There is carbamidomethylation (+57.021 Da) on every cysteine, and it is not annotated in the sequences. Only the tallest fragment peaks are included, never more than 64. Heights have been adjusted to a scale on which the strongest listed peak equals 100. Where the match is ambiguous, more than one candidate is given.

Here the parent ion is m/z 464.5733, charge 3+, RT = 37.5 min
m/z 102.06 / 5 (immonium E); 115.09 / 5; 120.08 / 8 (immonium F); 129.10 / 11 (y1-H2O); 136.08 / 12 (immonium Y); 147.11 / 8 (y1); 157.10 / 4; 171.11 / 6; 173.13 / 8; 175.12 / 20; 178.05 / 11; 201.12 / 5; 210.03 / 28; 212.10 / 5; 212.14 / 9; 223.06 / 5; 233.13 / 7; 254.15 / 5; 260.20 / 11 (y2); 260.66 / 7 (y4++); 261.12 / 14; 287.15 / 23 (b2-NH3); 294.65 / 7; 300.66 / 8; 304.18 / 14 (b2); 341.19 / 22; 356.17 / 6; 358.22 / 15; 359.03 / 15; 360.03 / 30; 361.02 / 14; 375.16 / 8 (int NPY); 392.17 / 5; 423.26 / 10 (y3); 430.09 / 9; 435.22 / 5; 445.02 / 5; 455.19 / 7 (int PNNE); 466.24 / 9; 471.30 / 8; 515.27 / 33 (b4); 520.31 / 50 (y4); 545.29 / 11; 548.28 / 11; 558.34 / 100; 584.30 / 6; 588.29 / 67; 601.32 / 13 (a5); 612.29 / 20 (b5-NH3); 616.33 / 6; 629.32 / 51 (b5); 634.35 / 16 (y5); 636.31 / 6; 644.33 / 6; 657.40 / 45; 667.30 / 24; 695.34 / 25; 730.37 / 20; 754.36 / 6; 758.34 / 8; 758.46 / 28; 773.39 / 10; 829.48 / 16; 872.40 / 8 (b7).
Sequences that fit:
  FRPNNENPYLK, very high
PTMs: none
Formula: C63H94N18O18
Precursor mass error: -0.9 ppm
Matched intensity: 32%
Cleavages seen: 8 of 10
Protein's organism: Chlamydomonas reinhardtii

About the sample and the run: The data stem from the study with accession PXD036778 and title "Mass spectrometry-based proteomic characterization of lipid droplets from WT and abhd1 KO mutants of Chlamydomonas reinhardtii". Sample organism: Chlamydomonas reinhardtii. Lipid droplets were isolated from nitrogen-starved Chlamydomonas reinhardtii wild type and two abhd1 insertional knockout mutants. Label-free proteomics compares the LD protein composition between the mutants and wild type, with three replicates each. Experimental condition: material: isolated lipid droplets; treatment: nitrogen starvation; genotype: abhd1-1 knockout. The digestion used trypsin. The instrument used was Q Exactive HF.